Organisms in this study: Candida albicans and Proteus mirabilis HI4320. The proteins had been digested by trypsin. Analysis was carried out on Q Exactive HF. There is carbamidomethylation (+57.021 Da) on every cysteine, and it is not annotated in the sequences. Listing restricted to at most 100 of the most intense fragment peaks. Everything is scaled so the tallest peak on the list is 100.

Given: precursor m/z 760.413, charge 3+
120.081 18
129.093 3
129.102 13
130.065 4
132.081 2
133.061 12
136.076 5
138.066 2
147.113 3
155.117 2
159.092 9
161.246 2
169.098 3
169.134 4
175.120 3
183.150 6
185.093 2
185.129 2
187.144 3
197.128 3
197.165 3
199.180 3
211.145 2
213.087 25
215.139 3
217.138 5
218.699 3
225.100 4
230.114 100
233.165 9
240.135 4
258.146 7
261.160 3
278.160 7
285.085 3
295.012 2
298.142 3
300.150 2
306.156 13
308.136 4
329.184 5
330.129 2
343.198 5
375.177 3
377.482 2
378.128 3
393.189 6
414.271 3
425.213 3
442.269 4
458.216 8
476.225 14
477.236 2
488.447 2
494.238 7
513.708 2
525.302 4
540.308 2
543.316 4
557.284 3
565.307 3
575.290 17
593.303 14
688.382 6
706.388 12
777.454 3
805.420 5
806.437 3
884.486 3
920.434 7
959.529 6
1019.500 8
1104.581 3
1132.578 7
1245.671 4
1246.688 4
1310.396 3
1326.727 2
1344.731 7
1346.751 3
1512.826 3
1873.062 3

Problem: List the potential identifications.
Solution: KEALTFDDVLLVPAHSTVLPN (prob. 0.99)

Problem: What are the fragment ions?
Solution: 120.081 is F immonium, 133.061 is y1+, 169.098 is int(PA), 169.134 is int(VP-CO), 183.150 is int(LP-CO), 185.129 is int(AL), 187.144 is int(LT-CO), 197.128 is int(VP), 211.145 is int(LP), 213.087 is y2-NH3+, 215.139 is int(LT), 225.100 is int(HS), 230.114 is y2+, 240.135 is b2-H2O+, 258.146 is b2+, 306.156 is int(PAH), 329.184 is b3+, 330.129 is int(DDV), 343.198 is y3+, 378.128 is int(FDD), 393.189 is int(PAHS), 414.271 is a4+, 425.213 is int(HSTV), 442.269 is b4+, 477.236 is int(LTFD), 494.238 is int(PAHST), 525.302 is b5-H2O+, 543.316 is b5+, 593.303 is int(PAHSTV), 805.420 is b7+, 920.434 is b8+, 1019.500 is b9+, 1132.578 is b10+, 1245.671 is b11+, 1326.727 is b12-H2O+, 1344.731 is b12+, 1512.826 is b14+

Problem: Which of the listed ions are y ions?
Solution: y1, y2 and y3.